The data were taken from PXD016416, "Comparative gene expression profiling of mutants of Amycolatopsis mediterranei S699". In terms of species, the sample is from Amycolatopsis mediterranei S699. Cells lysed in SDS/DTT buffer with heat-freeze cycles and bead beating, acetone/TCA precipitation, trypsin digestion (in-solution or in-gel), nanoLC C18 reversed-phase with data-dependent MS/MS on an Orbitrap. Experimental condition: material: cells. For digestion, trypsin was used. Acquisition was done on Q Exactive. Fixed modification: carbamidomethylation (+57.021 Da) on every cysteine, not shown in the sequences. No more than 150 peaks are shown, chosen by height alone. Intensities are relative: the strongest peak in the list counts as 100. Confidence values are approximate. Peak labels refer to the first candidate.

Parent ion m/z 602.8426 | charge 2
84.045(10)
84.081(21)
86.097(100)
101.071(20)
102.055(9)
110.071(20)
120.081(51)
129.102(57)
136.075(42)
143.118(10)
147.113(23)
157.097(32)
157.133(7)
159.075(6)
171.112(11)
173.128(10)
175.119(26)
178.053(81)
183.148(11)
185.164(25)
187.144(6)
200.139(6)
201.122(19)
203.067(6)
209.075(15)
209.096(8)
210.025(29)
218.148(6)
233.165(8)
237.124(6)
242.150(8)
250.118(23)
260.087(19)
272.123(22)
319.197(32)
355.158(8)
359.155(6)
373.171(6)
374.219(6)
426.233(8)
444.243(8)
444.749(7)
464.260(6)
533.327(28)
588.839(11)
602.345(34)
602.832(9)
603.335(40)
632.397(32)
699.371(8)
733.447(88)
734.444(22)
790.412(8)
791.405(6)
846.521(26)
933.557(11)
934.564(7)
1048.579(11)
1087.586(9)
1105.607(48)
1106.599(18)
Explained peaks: 147.113 -> y1 +K | 218.148 -> y2 +A | 319.197 -> y3 +T | 533.327 -> y5 +TL | 632.397 -> y6 +V | 733.447 -> y7 +T | 846.521 -> y8 +L | 933.557 -> y9 +S | 1048.579 -> y10 +D | 1105.607 -> y11 +G | 157.097 -> b2 +VG | 272.123 -> b3 +D | 359.155 -> b4 +S | 200.139 -> y2-H2O | 201.122 -> y2-NH3 | 1087.586 -> y11-H2O | 129.102 -> a2 | 203.067 -> DS internal | 260.087 -> GDS internal | 373.171 -> GDSL internal | 84.081 -> Imm-K-NH3 | 86.097 -> Imm-L/I | 734.444 -> y7 13C | 934.564 -> y9 13C
Candidate: VGDSLTVTLTAK
Certainty: confident, 99%
Alternatives: nothing close
Molecular formula: C52H93N13O19
Intensity explained: 51%
Species: Amycolatopsis mediterranei